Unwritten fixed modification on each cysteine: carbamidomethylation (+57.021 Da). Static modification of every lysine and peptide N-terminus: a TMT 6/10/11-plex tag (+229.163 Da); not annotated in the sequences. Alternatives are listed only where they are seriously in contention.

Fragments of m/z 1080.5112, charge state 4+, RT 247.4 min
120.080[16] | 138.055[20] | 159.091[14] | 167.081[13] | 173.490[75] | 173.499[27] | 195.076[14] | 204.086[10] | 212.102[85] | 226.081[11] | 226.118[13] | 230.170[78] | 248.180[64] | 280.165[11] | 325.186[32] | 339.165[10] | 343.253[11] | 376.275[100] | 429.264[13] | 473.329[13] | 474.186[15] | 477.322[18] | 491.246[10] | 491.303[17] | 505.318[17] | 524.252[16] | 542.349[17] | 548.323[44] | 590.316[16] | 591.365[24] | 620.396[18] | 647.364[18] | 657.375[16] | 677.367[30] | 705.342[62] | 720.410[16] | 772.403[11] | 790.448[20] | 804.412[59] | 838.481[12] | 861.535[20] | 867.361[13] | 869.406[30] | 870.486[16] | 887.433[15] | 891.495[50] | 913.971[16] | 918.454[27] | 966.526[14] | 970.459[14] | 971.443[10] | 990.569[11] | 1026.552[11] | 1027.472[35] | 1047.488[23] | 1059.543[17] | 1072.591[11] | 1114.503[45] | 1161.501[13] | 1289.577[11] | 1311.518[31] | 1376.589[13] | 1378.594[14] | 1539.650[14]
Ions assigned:
y1 +K	376.275
y2 +D	491.303
y3 +G	548.323
y4 +E	677.367
y5 +L	790.448
y6 +T	891.495
y7 +V	990.569
b2 +QA	429.264
b3 +I	542.349
b4 +D	657.375
b5 +D	772.403
b6 +D	887.433
b8 +CN	1161.501
b9 +Q	1289.577
immonium F	120.080
immonium W	159.091
whole tag	230.170
Peptide call: QAIDDDCNQTGQM[Oxidation]TAGFLDWPQGTFASQVTLEGDK [good]
Formula: C179[13C]8H286N46[15N]2O65S2
Calculated monoisotopic mass: 4318.0200 Da
Explained intensity: 31%
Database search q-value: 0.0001
Organism: Sus scrofa
Order not shown by the fragments: Q1-A2, C7-N8, T10-Q28

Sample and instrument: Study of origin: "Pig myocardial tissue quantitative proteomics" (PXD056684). Source organism: Sus scrofa domesticus. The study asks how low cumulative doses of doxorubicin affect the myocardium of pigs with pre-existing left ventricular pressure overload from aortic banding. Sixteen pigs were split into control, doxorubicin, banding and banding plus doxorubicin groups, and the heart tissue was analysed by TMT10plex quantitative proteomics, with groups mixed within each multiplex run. Sample details: strain: Large White; material: myocardial tissue. Proteins were cut into peptides with trypsin. Spectra from Orbitrap Fusion, fragmentation method HCD.